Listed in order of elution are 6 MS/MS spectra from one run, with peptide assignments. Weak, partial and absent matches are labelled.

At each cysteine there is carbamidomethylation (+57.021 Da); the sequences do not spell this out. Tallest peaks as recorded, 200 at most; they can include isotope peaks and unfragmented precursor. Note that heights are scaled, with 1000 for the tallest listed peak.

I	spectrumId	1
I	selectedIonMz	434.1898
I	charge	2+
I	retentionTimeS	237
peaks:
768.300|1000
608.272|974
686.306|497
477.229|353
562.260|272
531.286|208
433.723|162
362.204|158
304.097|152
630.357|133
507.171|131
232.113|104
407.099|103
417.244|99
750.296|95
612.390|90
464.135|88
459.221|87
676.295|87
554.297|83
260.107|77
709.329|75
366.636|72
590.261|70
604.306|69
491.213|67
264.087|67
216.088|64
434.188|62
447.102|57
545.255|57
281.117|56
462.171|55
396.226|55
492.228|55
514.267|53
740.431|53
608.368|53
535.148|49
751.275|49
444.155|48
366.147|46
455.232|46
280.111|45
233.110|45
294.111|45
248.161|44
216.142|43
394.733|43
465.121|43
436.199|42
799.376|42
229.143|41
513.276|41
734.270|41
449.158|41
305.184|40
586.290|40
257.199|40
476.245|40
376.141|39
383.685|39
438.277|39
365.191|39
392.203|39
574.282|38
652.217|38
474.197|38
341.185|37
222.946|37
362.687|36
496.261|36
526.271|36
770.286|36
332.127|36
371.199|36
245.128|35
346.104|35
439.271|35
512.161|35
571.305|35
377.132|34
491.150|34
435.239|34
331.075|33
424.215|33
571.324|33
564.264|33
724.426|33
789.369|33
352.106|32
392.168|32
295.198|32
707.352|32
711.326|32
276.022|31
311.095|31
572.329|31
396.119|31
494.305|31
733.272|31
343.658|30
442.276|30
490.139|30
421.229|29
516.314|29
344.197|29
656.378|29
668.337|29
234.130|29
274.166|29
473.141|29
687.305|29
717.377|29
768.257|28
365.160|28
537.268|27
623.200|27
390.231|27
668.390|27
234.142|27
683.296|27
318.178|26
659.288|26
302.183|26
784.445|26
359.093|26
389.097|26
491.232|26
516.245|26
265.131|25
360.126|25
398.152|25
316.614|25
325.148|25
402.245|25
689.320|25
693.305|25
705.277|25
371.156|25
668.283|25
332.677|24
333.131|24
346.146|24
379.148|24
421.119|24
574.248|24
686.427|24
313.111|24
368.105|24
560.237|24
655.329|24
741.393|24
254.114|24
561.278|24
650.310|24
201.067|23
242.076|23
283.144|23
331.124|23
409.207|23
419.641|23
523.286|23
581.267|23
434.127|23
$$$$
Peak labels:
y2: 234.142
y3: 305.184
y4: 362.204
y5: 477.229
y6: 608.272
y7: 768.300
b2: 260.107
y4-H2O: 344.197
y5-H2O: 459.221
y6-H2O: 590.261
y7-H2O: 750.296
y7-NH3: 751.275
y7-NH3++: 376.141
a2: 232.113
p++: 434.188
internal MDG: 304.097
internal DGAS: 331.124
Assignment: VCMDGASK, probability 0.90
PTMs: only the fixed ones; Explained intensity: 33%; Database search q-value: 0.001

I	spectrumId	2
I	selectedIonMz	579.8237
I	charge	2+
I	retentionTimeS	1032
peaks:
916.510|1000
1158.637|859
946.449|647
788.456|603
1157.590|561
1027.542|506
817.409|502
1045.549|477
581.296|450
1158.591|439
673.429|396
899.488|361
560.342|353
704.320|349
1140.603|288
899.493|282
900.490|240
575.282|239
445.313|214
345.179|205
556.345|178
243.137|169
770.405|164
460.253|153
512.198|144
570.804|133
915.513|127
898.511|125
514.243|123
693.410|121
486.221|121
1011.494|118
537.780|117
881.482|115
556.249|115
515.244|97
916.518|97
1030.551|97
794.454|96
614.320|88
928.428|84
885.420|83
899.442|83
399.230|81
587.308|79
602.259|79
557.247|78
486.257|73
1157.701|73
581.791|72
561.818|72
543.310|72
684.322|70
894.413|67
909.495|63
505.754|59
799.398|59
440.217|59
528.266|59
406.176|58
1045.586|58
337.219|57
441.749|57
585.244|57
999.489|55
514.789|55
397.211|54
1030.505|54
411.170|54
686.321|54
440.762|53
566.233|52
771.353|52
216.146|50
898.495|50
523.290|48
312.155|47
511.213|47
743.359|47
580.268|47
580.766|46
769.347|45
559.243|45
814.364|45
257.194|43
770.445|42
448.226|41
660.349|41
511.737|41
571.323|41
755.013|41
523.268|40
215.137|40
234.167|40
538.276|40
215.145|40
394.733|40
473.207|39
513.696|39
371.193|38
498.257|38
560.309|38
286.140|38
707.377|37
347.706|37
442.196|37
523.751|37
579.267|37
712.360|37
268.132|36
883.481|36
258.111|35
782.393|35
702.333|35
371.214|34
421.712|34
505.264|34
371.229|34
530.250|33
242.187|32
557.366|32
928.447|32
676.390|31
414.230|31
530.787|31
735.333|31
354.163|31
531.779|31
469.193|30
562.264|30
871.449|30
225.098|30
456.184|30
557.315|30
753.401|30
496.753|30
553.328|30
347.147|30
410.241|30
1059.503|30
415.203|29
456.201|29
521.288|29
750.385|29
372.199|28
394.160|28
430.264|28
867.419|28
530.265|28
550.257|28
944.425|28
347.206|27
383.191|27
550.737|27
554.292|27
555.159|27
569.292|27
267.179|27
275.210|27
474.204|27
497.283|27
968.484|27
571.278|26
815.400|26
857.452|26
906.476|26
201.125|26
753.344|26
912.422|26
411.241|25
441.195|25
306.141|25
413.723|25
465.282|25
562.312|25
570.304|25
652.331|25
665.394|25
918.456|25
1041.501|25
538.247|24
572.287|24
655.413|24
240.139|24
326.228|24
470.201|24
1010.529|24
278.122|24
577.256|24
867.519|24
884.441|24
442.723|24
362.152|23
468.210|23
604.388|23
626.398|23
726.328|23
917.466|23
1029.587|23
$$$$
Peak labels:
y2: 275.210
y4: 445.313
y5: 560.342
y6: 673.429
y6++: 337.219
y7: 788.456
y7++: 394.733
y8: 916.510
y9: 1045.549
y9++: 523.290
b2: 243.137
b3: 371.193
b4: 486.221
b7: 771.353
b8: 884.441
y5-NH3: 543.310
y6-H2O: 655.413
y7-H2O: 770.445
y8-H2O: 898.495
y8-NH3: 899.488
y9-H2O: 1027.542
b3-NH3: 354.163
b4-H2O: 468.210
b4-NH3: 469.193
b7-H2O: 753.344
b8-NH3: 867.419
b9-NH3++: 498.257
a2: 215.137
a7: 743.359
p: 1158.637
internal IDG: 286.140
y8-NH3 M+1: 900.490
Assignment: LEQDIDGLKK, probability 0.95
PTMs: none; Explained intensity: 34%; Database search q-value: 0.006

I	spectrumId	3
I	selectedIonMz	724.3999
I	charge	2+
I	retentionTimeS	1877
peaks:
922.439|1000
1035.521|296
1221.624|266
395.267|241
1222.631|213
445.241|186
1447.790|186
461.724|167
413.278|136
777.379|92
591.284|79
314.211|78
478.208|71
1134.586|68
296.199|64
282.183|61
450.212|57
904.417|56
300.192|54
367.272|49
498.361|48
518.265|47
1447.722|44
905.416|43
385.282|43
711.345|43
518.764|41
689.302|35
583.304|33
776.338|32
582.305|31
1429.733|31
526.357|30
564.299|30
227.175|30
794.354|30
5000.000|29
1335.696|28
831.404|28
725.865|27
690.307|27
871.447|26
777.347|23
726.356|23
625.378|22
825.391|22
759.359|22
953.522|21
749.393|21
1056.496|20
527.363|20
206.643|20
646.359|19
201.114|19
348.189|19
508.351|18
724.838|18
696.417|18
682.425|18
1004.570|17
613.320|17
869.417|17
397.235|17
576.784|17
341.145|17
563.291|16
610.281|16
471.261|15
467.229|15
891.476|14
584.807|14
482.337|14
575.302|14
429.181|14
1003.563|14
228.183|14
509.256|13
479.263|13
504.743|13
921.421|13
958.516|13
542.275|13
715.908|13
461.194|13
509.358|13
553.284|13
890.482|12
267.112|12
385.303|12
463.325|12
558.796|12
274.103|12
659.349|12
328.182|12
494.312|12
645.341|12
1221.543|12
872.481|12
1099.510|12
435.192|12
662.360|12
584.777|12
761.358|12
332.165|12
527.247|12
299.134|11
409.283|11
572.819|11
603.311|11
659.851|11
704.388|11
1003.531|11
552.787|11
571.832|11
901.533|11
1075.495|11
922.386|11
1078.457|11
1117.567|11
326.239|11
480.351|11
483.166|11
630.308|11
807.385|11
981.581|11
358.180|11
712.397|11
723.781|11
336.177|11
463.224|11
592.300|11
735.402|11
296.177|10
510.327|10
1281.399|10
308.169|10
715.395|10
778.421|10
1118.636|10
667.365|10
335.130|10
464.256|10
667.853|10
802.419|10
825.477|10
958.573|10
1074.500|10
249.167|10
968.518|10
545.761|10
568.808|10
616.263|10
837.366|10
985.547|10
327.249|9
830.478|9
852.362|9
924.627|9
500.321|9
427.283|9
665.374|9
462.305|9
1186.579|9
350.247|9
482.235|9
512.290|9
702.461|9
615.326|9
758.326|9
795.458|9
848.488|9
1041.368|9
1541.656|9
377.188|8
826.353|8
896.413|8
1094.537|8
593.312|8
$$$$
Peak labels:
y3: 348.189
y4: 445.241
y5: 582.305
y6: 711.345
y7: 825.391
y8: 922.439
y8++: 461.724
y9: 1035.521
y9++: 518.265
b3: 300.192
b4: 413.278
b5: 526.357
b9: 1003.563
y7-H2O: 807.385
y8-H2O: 904.417
y9-H2O++: 509.256
b3-H2O: 282.183
b4-H2O: 395.267
b5-H2O: 508.351
b8-H2O: 848.488
b9-H2O: 985.547
a4: 385.282
p-H2O++: 715.395
p: 1447.790
internal IL: 227.175
internal EH: 267.112
internal ISI-H2O: 296.199
internal PNS: 299.134
internal ISI: 314.211
internal PNE: 341.145
internal PNEH: 478.208
internal PNEHPN: 689.302
b5-H2O M+1: 509.358
y9++ M+1: 518.764
b5 M+1: 527.363
internal PNEHPN M+1: 690.307
y8-H2O M+1: 905.416
b9 M+1: 1004.570
Assignment: VISILPNEHPNSK, probability 0.99
PTMs: none; Explained intensity: 54%; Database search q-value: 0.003

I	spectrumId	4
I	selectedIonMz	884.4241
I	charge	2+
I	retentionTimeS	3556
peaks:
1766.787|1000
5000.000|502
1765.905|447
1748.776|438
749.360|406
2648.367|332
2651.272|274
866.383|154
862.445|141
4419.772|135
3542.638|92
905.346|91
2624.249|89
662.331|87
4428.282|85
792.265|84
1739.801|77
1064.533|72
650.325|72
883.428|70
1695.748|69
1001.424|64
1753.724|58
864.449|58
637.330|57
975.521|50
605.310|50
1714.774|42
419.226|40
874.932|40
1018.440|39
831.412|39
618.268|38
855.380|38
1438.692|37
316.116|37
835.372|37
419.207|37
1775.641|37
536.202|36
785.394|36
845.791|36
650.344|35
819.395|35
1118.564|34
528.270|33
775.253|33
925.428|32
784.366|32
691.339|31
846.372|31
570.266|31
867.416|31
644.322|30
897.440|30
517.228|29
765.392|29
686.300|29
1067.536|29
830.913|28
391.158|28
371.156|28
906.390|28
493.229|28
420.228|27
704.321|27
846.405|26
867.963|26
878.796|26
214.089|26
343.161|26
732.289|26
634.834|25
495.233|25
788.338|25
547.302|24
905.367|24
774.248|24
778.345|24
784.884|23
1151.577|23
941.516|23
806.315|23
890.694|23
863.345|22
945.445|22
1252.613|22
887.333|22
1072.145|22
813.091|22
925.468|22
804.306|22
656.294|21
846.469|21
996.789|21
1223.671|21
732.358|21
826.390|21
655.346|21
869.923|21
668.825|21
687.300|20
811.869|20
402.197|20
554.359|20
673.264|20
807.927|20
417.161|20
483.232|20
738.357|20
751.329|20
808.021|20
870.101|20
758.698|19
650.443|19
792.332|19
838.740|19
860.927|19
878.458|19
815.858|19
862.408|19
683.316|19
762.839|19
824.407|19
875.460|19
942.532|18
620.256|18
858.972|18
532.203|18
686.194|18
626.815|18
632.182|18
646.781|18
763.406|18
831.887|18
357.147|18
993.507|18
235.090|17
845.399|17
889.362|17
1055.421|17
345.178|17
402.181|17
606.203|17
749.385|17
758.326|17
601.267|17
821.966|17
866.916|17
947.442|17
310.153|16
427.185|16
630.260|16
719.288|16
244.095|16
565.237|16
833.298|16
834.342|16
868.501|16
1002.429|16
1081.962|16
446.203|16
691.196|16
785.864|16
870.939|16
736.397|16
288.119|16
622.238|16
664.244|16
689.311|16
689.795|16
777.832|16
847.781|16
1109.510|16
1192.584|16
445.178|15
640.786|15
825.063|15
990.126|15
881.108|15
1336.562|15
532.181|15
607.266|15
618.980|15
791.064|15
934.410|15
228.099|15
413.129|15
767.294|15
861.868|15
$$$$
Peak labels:
y5: 637.330
y6: 736.397
y7: 864.449
y8: 993.507
y9: 1064.533
y10: 1151.577
y11: 1252.613
y11++: 626.815
y12++: 662.331
y13: 1438.692
y14++: 784.366
b7: 704.321
y15-H2O++: 831.887
b4-H2O: 427.185
b7-H2O: 686.300
b7-H2O M+1: 687.300
Assignment: SIEDATSAEQVADLYR, probability 0.70

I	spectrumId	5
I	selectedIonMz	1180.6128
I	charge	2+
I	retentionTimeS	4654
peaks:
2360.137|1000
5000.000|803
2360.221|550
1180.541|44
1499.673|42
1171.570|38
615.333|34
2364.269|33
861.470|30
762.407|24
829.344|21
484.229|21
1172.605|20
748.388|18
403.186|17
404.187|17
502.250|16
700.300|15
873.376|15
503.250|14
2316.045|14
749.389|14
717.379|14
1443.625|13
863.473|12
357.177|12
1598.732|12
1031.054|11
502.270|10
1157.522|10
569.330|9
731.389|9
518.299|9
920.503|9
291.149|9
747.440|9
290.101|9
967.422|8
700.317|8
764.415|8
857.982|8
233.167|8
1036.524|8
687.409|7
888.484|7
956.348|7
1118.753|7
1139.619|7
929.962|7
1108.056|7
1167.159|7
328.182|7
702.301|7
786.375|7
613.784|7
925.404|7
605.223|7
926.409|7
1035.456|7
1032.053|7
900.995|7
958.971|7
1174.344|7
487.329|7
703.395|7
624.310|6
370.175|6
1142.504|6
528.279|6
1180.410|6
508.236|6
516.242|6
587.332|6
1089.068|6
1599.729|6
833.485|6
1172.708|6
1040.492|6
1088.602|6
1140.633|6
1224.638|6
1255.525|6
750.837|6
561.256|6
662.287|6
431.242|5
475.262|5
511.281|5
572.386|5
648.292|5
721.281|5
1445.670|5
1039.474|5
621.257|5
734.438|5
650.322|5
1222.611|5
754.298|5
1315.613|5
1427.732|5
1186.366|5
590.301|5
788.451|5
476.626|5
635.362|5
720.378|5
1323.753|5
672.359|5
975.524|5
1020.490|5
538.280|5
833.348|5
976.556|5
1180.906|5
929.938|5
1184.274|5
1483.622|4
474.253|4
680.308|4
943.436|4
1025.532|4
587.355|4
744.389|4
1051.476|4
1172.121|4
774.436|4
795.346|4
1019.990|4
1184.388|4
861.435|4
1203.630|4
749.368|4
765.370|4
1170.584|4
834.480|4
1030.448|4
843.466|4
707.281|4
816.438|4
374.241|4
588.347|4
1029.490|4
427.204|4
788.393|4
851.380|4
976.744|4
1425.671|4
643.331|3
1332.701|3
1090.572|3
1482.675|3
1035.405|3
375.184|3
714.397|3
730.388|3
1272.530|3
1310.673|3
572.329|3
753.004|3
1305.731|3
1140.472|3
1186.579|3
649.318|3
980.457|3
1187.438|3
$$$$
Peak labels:
y3: 374.241
y4: 487.329
y6: 703.395
y8: 888.484
y9: 1025.532
y18++: 1031.054
b5: 561.256
b6: 648.292
b8: 925.404
b11: 1222.611
y12-NH3: 1305.731
p-NH3++: 1172.121
p: 2360.221
b8 M+1: 926.409
Assignment: AIDNFSYNLALLHGQTDLLNK, probability 0.50
Further peaks fit a co-eluting peptide: SSDIVIFLGGIDQSVESEGHDR (2+, m/z 1180.57): b3 290.101, b4 403.186, y3 427.204, y4 484.229, b5 502.250, b6 615.333, y6 700.300, b7 762.407, y7 829.344, y15 1598.732

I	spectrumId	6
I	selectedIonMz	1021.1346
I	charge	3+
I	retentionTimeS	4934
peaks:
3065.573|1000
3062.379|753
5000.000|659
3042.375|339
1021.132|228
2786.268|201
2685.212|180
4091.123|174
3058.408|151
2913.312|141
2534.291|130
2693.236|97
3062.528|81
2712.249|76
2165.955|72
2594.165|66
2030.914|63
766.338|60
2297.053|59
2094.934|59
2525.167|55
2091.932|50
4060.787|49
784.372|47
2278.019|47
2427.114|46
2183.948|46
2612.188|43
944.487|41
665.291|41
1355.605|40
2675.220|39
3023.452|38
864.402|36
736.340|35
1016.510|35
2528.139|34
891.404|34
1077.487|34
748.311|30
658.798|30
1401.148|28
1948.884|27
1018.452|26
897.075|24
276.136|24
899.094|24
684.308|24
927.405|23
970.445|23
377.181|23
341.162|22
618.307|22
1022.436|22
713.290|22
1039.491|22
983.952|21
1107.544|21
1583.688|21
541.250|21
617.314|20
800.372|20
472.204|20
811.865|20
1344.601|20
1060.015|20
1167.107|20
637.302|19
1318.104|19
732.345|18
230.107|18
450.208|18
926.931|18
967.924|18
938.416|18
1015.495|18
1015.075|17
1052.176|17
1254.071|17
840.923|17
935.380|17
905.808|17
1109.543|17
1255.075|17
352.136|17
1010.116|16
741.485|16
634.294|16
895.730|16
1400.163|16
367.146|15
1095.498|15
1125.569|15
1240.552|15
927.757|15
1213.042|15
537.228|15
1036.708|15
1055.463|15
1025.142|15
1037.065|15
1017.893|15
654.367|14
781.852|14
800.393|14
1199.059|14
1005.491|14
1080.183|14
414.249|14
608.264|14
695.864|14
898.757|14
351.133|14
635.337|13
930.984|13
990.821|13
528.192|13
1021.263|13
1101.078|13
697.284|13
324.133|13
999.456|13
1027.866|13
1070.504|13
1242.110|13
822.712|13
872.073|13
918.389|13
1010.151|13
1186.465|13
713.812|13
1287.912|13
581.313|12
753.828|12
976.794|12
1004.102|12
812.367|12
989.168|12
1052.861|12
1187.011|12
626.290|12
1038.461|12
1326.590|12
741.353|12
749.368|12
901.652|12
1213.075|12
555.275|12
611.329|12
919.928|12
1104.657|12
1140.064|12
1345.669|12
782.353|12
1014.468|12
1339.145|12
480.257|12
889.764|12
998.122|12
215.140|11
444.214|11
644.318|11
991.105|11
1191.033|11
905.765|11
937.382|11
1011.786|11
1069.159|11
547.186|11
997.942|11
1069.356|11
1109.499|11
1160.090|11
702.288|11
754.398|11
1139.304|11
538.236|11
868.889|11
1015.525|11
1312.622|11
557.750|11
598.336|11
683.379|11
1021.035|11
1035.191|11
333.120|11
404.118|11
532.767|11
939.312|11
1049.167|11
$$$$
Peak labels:
y13++: 800.372
y17++: 997.942
y18: 2091.932
y19: 2278.019
y20++: 1213.042
y22: 2685.212
y23: 2786.268
b2: 276.136
b3: 377.181
b5: 637.302
b6: 784.372
b7: 970.445
b17: 2030.914
y8-NH3: 1014.468
y11-H2O: 1355.605
p+++: 1021.132
Assignment: FQTPYFWPSNHGEPDNIDYAVYLCK, probability 0.45

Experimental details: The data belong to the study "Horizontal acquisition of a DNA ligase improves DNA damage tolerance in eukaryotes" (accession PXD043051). Sample organism: Adineta vaga. Sample details: material: whole animal soluble protein extract. Digest: trypsin. The mass spectrometer was timsTOF Pro.